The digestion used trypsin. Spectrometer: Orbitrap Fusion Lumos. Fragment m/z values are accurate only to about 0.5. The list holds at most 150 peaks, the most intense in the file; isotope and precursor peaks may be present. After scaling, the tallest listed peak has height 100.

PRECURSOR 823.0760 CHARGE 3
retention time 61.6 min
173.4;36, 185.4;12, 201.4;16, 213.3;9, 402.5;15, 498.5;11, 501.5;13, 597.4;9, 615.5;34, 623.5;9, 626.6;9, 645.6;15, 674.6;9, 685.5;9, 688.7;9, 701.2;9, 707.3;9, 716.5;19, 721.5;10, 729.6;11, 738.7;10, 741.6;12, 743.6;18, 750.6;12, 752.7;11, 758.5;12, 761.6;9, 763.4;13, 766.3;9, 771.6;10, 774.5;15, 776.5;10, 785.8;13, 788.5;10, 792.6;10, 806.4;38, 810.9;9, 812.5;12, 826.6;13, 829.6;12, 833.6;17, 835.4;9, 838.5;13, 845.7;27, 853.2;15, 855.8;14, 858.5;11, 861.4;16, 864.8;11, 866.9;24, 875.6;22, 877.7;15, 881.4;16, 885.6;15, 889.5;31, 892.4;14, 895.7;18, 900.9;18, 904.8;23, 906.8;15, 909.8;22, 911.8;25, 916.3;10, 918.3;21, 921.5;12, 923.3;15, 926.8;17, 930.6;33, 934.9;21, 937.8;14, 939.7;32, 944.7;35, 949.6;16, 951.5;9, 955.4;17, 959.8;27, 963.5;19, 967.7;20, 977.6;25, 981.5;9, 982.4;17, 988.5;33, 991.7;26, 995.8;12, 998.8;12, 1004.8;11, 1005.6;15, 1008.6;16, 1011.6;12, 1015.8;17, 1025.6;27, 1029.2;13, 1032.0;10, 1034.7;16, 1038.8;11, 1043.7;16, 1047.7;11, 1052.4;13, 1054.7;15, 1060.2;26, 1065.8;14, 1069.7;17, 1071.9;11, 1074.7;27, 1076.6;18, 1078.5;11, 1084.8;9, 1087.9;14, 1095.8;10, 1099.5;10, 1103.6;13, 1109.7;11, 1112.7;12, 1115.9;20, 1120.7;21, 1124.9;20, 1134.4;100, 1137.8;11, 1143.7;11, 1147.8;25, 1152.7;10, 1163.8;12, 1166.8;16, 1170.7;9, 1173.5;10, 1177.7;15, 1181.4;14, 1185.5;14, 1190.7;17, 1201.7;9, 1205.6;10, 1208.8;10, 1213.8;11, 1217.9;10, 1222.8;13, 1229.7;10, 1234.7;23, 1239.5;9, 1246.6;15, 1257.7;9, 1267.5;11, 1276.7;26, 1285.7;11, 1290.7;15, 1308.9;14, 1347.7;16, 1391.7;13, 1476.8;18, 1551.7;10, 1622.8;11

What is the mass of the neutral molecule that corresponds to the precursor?
(m/z − 1.00728) × 3 = 2466.206 Da.

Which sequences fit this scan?
TVFSNEREITGLEFQAFSTKY
Estimated probability: 0.99

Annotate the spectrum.
1134.4 [y19++] | 806.4 [a7] | 173.4 [a2] | 991.7 [y8] | 1234.7 [b11] | 1120.7 [y9] | 963.5 [b8] | 716.5 [y6] | 1476.8 [b13] | 895.7 [y15++] | 1076.6 [b9] | 1347.7 [b12] | 201.4 [b2] | 645.6 [y5] | 1177.7 [b10] | 1290.7 [y11] | 1391.7 [y12] | 1029.2 [b18++] | 812.5 [b14++] | 1143.7 [b20++] | 498.5 [y4] | 674.6 [b12++]